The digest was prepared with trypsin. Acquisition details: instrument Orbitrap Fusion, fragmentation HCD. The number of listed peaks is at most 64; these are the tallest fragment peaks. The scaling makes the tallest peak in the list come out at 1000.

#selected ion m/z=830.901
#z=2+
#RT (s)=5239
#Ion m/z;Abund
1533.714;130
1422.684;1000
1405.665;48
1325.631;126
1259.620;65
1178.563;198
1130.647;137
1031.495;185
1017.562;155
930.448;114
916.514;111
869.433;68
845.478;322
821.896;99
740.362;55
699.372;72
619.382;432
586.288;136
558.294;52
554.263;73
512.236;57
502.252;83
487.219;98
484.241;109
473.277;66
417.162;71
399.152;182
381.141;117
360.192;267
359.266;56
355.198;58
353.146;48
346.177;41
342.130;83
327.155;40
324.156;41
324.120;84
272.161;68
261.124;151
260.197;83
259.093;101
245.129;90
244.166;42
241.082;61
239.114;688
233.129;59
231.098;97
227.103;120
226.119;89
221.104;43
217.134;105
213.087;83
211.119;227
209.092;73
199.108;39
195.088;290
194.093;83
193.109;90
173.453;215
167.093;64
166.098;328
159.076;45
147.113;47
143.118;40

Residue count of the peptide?
Residue count: 13.

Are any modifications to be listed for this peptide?
The answer is no.

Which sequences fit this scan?
HTPFFTGYRPQFY (high, 99%)

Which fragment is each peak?
| m/z | ion |
|---|---|
| 554.26 | y4 |
| 930.45 | y7 |
| 1031.50 | y8 |
| 1178.56 | y9 |
| 1325.63 | y10 |
| 1422.68 | y11 |
| 239.11 | b2 |
| 740.36 | b12 2+ |
| 1405.67 | y11-NH3 |
| 221.10 | b2-H2O |
| 211.12 | a2 |
| 821.90 | precursor-H2O 2+ |
| 346.18 | internal TPF |

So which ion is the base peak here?
The peak at m/z 1422.684 is assigned to y11, which represents the last 11 residues (PFFTGYRPQFY), charge 1+.

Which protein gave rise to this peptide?
Elongation factor Tu (tuf, Q8R603), residues 320 to 332.

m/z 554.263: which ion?
m/z 554.263: y4, the last 4 residues (PQFY), charge 1+.

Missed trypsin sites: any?
No missed cleavages.